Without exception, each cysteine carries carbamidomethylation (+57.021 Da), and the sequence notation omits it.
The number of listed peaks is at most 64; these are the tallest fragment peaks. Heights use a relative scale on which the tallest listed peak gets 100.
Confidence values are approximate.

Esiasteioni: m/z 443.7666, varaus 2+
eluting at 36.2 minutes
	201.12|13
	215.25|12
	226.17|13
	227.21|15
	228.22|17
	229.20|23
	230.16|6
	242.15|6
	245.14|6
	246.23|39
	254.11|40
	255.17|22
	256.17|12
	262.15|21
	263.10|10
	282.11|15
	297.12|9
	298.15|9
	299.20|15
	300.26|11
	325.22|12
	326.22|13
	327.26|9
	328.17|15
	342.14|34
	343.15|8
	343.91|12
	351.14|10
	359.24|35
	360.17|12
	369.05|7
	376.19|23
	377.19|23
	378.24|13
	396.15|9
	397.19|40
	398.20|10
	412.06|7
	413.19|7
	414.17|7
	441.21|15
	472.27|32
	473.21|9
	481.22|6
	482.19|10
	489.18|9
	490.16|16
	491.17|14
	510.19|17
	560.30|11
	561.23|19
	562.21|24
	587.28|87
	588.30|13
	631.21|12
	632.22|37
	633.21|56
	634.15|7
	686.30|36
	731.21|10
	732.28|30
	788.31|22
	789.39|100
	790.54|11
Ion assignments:
| m/z | ion |
|---|---|
| 246.23 | y2 +VK |
| 359.24 | y3 +L |
| 472.27 | y4 +L |
| 587.28 | y5 +D |
| 686.30 | y6 +V |
| 201.12 | b2 +EA |
| 342.14 | y3-NH3 |
| 282.11 | b3-H2O |
| 510.19 | b5-H2O |
| 360.17 | y3 13C |
| 473.21 | y4 13C |
| 588.30 | y5 13C |
Best hit: EAVDLLVK 0.99
Modifications: none | Monoisotopic mass: 885.5171 Da | Precursor error: +1.7 ppm | Explained intensity: 28% | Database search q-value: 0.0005 | Observed mass: 885.519 Da

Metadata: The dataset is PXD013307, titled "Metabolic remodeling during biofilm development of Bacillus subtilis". Sample source (organism): Bacillus subtilis subsp. subtilis NCIB 3610 = ATCC 6051 = DSM 10. The sample: strain: NCIB 3610; material: pellicle biofilm cells; time: 28 h. For digestion, trypsin was used. The fragmentation method was HCD. Expect fragment mass errors of up to 0.5 m/z.